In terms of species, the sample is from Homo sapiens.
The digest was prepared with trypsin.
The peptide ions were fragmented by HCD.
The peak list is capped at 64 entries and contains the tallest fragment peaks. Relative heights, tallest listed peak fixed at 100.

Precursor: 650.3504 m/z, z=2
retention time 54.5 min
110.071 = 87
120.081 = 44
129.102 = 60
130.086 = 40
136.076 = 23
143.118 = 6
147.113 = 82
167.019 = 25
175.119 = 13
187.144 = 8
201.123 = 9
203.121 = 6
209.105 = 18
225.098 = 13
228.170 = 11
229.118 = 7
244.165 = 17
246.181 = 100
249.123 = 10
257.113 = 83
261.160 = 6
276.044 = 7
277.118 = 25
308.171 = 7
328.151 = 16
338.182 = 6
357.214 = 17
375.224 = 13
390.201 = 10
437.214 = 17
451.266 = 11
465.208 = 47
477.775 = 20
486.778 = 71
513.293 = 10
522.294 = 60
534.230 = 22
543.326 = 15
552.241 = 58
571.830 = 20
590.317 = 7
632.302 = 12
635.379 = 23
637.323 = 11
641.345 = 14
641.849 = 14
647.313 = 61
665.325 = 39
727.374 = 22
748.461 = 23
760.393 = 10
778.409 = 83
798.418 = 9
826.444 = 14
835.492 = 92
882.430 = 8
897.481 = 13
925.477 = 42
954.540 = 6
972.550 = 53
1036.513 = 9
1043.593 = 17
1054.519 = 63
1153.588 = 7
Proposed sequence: (+42.01)-DVAHSIIFEVK
Match probability: 99%
Backbone bonds with an ion: 10 of 10
Taxon: Homo sapiens
Peak assignments: 147.113 (y1) | 246.181 (y2) | 375.224 (y3) | 522.294 (y4) | 635.379 (y5) | 748.461 (y6) | 835.492 (y7) | 972.550 (y8) | 486.778 (y8^2) | 1043.593 (y9) | 571.830 (y10^2) | 257.113 (b2) | 328.151 (b3) | 465.208 (b4) | 552.241 (b5) | 665.325 (b6) | 778.409 (b7) | 925.477 (b8) | 1054.519 (b9) | 1153.588 (b10) | 129.102 (y1-18) | 130.086 (y1-17) | 228.170 (y2-18) | 357.214 (y3-18) | 954.540 (y8-18) | 477.775 (y8-18^2) | 513.293 (y9-18^2) | 534.230 (b5-18) | 647.313 (b6-18) | 760.393 (b7-18) | 1036.513 (b9-18) | 229.118 (a2) | 437.214 (a4) | 897.481 (a8) | 641.345 (parent-18^2) | 201.123 (int SI) | 209.105 (int AH) | 225.098 (int HS) | 249.123 (int FE-28) | 261.160 (int IF) | 277.118 (int FE) | 308.171 (int VAH) | 338.182 (int HSI) | 390.201 (int IFE) | 451.266 (int HSII) | 110.071 (immonium H) | 120.081 (immonium F) | 641.849 (parent-18^2+i)